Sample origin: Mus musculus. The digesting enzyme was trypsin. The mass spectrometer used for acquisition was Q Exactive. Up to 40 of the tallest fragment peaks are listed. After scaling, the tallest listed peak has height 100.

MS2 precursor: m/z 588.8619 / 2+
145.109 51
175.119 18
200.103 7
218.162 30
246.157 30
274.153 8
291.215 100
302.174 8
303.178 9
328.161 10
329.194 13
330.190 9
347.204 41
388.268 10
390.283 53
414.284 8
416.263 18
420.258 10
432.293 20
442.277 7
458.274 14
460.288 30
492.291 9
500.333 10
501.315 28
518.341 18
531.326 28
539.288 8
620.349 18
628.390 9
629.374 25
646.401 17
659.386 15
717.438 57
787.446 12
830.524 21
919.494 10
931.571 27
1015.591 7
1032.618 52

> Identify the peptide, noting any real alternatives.
(itraq4)-TTIAQQVK(itraq4)
ID confidence: 99%

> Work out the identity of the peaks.
145.109 [cleaved tag] | 200.103 [internal AQ] | 218.162 [a1] | 246.157 [b1] | 291.215 [y1] | 328.161 [internal AQQ] | 329.194 [b2-H2O] | 347.204 [b2] | 390.283 [y2] | 432.293 [a3] | 442.277 [b3-H2O] | 460.288 [b3] | 500.333 [y3-H2O] | 501.315 [y3-NH3] | 518.341 [y3] | 531.326 [b4] | 628.390 [y4-H2O] | 629.374 [y4-NH3] | 646.401 [y4] | 659.386 [b5] | 717.438 [y5] | 787.446 [b6] | 830.524 [y6] | 931.571 [y7]

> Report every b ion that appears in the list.
b1, b2, b3, b4, b5 and b6.

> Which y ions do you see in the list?
y1, y2, y3, y4, y5, y6 and y7.